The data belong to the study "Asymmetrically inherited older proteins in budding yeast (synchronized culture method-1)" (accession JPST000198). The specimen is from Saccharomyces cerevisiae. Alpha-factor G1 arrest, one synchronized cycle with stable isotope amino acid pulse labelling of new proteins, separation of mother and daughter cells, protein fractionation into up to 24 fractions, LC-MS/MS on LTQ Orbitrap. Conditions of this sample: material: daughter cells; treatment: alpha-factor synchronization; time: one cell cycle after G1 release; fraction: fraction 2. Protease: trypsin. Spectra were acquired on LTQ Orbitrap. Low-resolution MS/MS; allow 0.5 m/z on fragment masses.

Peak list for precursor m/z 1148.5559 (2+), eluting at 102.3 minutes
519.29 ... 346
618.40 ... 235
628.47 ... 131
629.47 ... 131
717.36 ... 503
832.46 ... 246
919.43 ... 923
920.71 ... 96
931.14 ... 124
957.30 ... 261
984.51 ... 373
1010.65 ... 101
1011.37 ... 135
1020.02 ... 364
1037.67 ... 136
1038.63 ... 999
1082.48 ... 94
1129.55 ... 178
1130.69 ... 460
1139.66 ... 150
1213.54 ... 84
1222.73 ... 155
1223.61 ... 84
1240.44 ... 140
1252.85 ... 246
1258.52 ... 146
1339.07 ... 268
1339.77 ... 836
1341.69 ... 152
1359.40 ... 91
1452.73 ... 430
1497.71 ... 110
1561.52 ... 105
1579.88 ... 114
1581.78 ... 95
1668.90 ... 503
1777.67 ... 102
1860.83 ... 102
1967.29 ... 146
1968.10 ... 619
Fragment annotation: 1038.63 [y9] | 1252.85 [y11] | 1339.77 [y12] | 1452.73 [y13] | 1581.78 [y14] | 1668.90 [y15] | 1968.10 [y18] | 984.51 [y18++] | 1020.02 [y19++] | 628.47 [b6] | 957.30 [b9] | 1258.52 [b12] | 1240.44 [b12-H2O] | 1139.66 [prec-H2O++]
Best candidate: C[Carbamidomethyl]PAPSDSEISTILSDVVTNER[Label:13C(6)]
Conf.: 90%
Modified residues: carbamidomethylation on C1 and a heavy SILAC label on R21
Calculated mass: 2295.0996 Da
Intensity explained: 50%
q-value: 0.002
Protein: Replication factor C subunit 5 (RFC5, P38251)
Protein positions: 190-210
Organism: Saccharomyces cerevisiae
Measured neutral mass: 2295.097 Da